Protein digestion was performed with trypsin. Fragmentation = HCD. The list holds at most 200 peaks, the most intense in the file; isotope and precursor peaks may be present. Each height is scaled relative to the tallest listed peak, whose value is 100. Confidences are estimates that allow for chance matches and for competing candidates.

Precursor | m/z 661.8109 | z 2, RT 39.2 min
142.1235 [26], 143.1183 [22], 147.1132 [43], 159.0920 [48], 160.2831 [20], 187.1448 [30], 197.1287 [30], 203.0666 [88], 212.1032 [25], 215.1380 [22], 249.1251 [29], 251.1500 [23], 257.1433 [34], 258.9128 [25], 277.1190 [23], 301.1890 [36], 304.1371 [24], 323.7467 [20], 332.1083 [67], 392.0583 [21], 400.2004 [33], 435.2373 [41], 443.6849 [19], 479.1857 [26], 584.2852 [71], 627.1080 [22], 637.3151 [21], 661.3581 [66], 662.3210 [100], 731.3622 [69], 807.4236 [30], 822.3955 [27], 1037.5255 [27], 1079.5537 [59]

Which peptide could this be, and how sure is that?
SDEFLFPSHLM
Estimated confidence: 99%

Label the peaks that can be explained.
b(2): 203.0666
b(3): 332.1083
y(3): 400.2004
int. PSHL: 435.2373
y(5): 584.2852
y(6): 731.3622